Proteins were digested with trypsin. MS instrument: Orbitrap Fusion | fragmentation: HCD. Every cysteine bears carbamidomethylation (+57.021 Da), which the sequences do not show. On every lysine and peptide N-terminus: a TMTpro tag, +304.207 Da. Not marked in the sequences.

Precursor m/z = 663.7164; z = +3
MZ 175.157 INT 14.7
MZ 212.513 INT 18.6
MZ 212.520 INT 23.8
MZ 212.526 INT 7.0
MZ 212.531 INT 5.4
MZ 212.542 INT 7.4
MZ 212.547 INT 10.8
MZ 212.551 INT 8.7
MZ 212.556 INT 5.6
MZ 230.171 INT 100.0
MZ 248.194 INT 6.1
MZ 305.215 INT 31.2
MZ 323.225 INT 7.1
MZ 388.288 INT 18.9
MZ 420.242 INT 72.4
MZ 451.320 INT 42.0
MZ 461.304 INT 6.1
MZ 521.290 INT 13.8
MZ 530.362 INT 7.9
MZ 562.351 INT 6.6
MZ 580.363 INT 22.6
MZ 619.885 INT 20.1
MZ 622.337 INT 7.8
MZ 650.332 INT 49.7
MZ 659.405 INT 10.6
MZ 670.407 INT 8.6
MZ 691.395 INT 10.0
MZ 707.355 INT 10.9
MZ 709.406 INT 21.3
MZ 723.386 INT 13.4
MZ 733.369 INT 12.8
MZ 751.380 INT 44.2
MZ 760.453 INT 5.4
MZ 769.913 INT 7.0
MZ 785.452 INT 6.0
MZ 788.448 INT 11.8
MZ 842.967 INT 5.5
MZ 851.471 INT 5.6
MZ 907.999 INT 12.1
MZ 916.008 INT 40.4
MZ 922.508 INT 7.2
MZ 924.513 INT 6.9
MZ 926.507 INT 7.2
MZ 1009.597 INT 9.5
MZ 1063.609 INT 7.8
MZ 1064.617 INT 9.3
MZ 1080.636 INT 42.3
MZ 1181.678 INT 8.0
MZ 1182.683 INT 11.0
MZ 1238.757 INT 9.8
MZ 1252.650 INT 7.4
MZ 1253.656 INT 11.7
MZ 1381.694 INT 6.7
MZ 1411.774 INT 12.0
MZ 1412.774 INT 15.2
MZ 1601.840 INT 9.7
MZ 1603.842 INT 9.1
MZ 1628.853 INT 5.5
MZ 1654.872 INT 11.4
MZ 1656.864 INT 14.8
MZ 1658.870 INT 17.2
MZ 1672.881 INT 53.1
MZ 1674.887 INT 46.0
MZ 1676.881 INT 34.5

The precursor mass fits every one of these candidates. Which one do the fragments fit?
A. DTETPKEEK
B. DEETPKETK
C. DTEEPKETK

Answer: A, DTETPKEEK. Tally of matched b and y ions: 12 for A, 4 for B and 7 for C.

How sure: 99%
Fragment annotation: [(305.215, "tag ion"), (420.242, "b1"), (451.320, "y1"), (521.290, "b2"), (562.351, "y2-H2O"), (580.363, "y2"), (619.885, "y5^2"), (622.337, "a3"), (650.332, "b3"), (659.405, "int(PKE)"), (670.407, "y6^2"), (691.395, "y3-H2O"), (709.406, "y3"), (723.386, "a4"), (733.369, "b4-H2O"), (751.380, "b4"), (760.453, "int(ETPK)"), (769.913, "b8^2"), (785.452, "y8^2"), (788.448, "int(PKEE)"), (1238.757, "y5")]